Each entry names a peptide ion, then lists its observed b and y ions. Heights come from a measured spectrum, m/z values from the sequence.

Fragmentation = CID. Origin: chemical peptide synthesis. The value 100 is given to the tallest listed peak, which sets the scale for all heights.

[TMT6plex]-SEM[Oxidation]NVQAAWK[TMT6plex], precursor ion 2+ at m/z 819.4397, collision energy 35
376.276 100 y1
562.355 50 y2
633.392 50 y3
704.429 50 y4
806.392 25 b5

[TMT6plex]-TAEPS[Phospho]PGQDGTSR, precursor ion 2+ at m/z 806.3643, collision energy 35
262.151 1 y2
331.218 6 b1
402.255 15 b2
409.194 4 y8^2
420.220 43 y4
492.693 5 y9^2
531.298 72 b3
535.247 10 y5
605.740 4 y11^2
628.350 3 b4
641.259 2 y12^2
663.306 5 y6
720.327 4 y7
795.349 3 b5
817.380 100 y8
949.423 3 b7
984.378 18 y9
1077.482 4 b8
1081.431 33 y10
1192.508 21 b9
1281.511 1 y12
1437.610 1 b12

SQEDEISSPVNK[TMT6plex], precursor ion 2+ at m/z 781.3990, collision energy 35
345.140 12 b3
376.276 18 y1
460.167 6 b4
490.319 18 y2
551.819 3 y8^2
589.387 13 y3
609.332 4 y9^2
673.854 19 y10^2
686.440 100 y4
702.294 46 b6
737.883 29 y11^2
773.472 53 y5
789.326 2 b7
860.504 95 y6
876.358 30 b8
973.588 27 y7
1072.479 10 b10
1102.631 9 y8
1186.522 10 b11
1217.657 9 y9
1346.700 3 y10

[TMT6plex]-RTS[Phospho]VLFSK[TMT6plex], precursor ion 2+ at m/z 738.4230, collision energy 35
376.276 45 y1
377.197 9 b4^2
386.271 16 b1
433.739 2 b5^2
463.308 44 y2
487.319 9 b2
495.267 2 y6^2
507.273 5 b6^2
545.791 2 y7^2
550.789 17 b7^2
610.376 53 y3
654.317 14 b3
723.460 100 y4
753.386 6 b4
822.529 54 y5
866.470 23 b5
989.527 9 y6
1013.538 20 b6
1090.575 7 y7
1100.570 6 b7

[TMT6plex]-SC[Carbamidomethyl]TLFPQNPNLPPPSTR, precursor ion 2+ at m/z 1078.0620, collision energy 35
317.202 1 b1
460.251 4 y4
477.233 4 b2
557.304 8 y5
578.281 11 b3
610.823 1 y11^2
654.357 63 y6
691.365 35 b4
767.441 6 y7
838.433 76 b5
839.949 14 y15^2
881.484 2 y8
935.486 1 b6
978.537 32 y9
1063.544 4 b7
1092.580 8 y10
1177.587 21 b8
1220.638 2 y11
1274.640 2 b9
1317.691 100 y12
1388.683 8 b10
1464.759 21 y13
1501.767 49 b11
1577.844 4 y14
1598.820 3 b12
1678.891 4 y15
1838.922 1 y16
1981.005 1 b16

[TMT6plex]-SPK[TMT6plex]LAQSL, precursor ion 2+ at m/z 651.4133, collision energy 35
317.202 19 b1
418.230 1 y4
442.802 19 b4^2
478.321 41 b5^2
493.316 3 y7^2
542.350 100 b6^2
585.866 64 b7^2
771.513 4 b3
884.597 5 b4
888.572 1 y6
955.634 10 b5
985.624 53 y7
1083.693 1 b6

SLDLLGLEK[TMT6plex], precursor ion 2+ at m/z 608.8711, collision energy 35
201.123 3 b2
316.150 10 b3
376.276 80 y1
429.234 8 b4
451.300 6 y6^2
505.318 90 y2
508.813 8 y7^2
542.318 49 b5
565.355 5 y8^2
599.340 76 b6
618.402 21 y3
675.424 100 y4
712.424 56 b7
788.508 20 y5
841.467 34 b8
901.592 3 y6
1016.619 2 y7
1129.703 4 y8